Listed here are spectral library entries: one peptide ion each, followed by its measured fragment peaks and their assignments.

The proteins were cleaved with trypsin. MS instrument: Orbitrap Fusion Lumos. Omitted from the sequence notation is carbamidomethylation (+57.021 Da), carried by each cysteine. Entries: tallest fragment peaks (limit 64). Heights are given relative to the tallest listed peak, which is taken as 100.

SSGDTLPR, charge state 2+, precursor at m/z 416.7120
BEGIN PEAKS
* 101.0702  2
* 102.0548  18
* 115.0856  2
* 117.0648  4 int. SG-28
* 127.0492  2 int. SG-18
* 129.0557  2
* 129.0656  28
* 129.1012  4
* 130.0857  1
* 135.9949  1
* 136.0751  2
* 140.0811  2
* 145.0607  7 int. SG
* 147.0762  54 a2
* 147.1125  2
* 155.0443  2
* 157.0607  12 b2-18
* 158.0919  2 y1-17
* 163.6161  1
* 166.2836  1
* 167.0920  3
* 173.0544  3 int. GD
* 175.0709  29 b2
* 175.1191  13 y1
* 187.1447  2
* 188.1023  2
* 189.0863  2 int. DT-28
* 196.0700  2
* 212.1384  3
* 214.0817  11 b3-18
* 215.1352  2
* 217.0811  2 int. DT
* 230.1494  2
* 244.1663  2
* 255.1445  33 y2-17
* 256.0921  2 int. GDT-18
* 260.0868  6 int. SGD
* 272.1711  43 y2
* 274.1040  6 int. GDT
* 292.1622  3 y5-18^2
* 320.6732  2 y6-18^2
* 341.1824  3
* 343.1252  2
* 359.1898  2
* 363.1764  2
* 364.1866  2 y7-18^2
* 368.2300  2 y3-17
* 369.1769  2
* 385.2551  20 y3
* 412.1483  2
* 442.2759  4
* 468.2944  2 y4-18
* 486.3021  90 y4
* 583.3188  3 y5-18
* 601.3288  31 y5
* 614.3226  2
* 640.3434  12 y6-18
* 658.3503  100 y6
* 666.3235  2
* 694.5038  1
* 704.3709  3
* 727.3677  6 y7-18
* 745.3787  20 y7
* 755.3671  6
END PEAKS
Assignment confidence: secure, 99%

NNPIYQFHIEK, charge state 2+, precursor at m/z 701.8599
BEGIN PEAKS
* 110.0713  7 immonium H
* 129.1022  12 y1-18
* 130.0860  8 y1-17
* 142.0611  7
* 147.1126  17 y1
* 167.0446  10
* 183.1490  55
* 184.0714  38
* 195.0398  19
* 201.0983  9 a2
* 204.1340  17
* 211.1434  18
* 212.0665  28 b2-17
* 215.1385  7
* 229.0927  35 b2
* 243.1333  6
* 248.1610  9
* 251.1496  8
* 258.1440  12 y2-18
* 276.1550  11 y2
* 309.1177  13 b3-17
* 326.1446  19 b3
* 360.2247  6
* 374.2080  6 int. PIY
* 389.2397  10 y3
* 398.2165  10 int. FHI
* 413.1934  7 int. QFH
* 422.2006  7 b4-17
* 459.2921  6
* 483.2484  8
* 526.2967  30 y4
* 556.3069  29
* 563.2396  7
* 576.2551  20 int. YQFH
* 580.2699  11
* 605.2818  15
* 642.2567  11
* 649.3349  11 int. PIYQF
* 661.3383  11
* 672.2646  14
* 673.3705  26 y5
* 689.3386  22
* 758.3933  7
* 784.4004  15 y6-17
* 786.3906  36 int. PIYQFH
* 801.4255  25 y6
* 818.3828  13
* 898.4428  10
* 899.4624  15
* 900.4781  9
* 964.4849  100 y7
* 996.4429  6
* 1024.4420  8
* 1028.5189  30
* 1077.5645  19 y8
* 1162.5082  6
* 1174.6219  65 y9
* 1174.6342  25
* 1179.5399  18
* 1191.5402  11
* 1197.5565  30
* 1227.5691  54
* 1253.5759  14
* 1402.6923  10
END PEAKS
Assignment confidence: secure, 99%